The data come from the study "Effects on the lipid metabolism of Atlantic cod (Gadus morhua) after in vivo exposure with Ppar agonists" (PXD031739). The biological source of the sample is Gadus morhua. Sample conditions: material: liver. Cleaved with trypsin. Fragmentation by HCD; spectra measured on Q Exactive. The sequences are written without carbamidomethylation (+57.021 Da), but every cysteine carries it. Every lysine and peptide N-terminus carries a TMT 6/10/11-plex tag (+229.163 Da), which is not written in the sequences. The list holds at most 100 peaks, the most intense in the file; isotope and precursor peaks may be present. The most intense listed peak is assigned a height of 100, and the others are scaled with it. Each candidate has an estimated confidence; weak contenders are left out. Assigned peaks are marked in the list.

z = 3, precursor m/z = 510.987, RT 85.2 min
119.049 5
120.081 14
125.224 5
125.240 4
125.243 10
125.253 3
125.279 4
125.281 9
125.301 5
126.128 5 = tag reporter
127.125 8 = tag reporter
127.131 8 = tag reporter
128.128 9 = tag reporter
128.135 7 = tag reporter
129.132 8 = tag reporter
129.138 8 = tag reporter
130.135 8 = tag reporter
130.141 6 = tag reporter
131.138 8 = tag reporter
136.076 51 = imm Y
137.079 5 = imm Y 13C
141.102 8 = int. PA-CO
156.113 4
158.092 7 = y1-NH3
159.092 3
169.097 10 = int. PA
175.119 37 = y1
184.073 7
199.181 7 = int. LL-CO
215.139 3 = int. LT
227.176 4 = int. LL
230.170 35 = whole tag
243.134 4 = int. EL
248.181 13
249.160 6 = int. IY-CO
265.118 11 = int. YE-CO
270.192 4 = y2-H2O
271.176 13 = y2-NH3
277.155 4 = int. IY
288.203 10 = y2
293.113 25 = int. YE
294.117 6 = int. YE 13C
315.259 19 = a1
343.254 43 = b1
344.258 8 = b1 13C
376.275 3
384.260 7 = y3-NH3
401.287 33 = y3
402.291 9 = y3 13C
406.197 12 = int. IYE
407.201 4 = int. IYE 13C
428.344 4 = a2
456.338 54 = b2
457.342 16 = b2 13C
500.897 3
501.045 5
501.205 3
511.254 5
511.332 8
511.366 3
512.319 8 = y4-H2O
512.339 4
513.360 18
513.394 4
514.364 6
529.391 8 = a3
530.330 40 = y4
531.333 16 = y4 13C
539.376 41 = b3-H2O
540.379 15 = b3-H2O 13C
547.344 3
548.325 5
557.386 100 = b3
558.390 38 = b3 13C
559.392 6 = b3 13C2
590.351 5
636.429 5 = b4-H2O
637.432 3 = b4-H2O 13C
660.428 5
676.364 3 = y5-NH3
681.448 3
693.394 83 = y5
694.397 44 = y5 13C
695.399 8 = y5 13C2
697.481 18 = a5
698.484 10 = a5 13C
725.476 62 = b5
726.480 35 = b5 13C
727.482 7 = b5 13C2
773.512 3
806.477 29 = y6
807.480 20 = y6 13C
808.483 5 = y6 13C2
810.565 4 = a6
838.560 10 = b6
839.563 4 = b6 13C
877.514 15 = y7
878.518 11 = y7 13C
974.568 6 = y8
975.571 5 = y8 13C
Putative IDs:
#1 ILTPAIYELLR (confidence 99%)
Cleavages seen: 10 of 10; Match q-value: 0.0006; Organism: Gadus morhua; Residues whose order the peaks leave open: none